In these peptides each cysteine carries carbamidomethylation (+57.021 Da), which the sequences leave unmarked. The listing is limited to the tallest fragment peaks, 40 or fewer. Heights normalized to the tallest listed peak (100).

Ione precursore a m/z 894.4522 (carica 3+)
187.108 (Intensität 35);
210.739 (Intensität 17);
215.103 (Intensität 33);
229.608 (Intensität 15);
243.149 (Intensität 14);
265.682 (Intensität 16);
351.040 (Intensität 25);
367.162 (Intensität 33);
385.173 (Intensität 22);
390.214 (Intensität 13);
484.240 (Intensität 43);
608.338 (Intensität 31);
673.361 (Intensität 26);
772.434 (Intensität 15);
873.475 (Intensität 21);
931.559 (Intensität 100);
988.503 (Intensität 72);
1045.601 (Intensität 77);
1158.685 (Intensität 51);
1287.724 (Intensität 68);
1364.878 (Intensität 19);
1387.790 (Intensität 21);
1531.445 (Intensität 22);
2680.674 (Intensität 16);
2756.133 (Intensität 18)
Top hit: AGKYDALLVAADSGDFVDTVEQQIR [tentative, 60%]
Neutral mass: 2680.335 Da
Identified fragments:
m/z 673.361: y5
m/z 772.434: y6
m/z 873.475: y7
m/z 988.503: y8

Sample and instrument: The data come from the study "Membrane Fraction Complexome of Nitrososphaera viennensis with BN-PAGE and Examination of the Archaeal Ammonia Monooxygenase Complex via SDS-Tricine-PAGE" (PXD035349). Origin (species): Nitrososphaera viennensis EN76. The proteins had been digested by trypsin. MS used: Q Exactive HF. Fragment m/z values are singly charged equivalents where a charge could be assigned, and as recorded otherwise.